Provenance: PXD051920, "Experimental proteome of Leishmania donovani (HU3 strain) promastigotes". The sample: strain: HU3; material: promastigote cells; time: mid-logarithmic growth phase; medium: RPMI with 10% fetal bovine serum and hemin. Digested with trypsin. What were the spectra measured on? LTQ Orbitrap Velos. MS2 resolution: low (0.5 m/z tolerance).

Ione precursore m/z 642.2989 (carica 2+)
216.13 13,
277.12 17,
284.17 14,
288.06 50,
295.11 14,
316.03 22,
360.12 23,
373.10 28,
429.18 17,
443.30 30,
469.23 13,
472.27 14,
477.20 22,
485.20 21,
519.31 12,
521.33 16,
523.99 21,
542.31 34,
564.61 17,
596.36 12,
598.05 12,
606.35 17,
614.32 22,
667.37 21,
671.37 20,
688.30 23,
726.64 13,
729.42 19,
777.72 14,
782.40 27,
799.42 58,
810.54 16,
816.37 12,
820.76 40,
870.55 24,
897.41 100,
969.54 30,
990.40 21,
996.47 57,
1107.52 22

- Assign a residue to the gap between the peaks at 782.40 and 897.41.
  The gap equals 115.01 and corresponds to aspartate (D), which has a residue mass of 115.03.

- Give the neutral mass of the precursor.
  Neutral mass: 1282.583 Da; formula: (m/z − 1.00728) × 2.

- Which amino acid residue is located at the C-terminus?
  Arginine [R].

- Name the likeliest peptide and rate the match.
  MGVVDDYESIR, very likely

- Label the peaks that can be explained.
  288.06,b3 or y2
667.37,y5
782.40,y6
897.41,y7
996.47,y8

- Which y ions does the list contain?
  y5, y6, y7 and y8.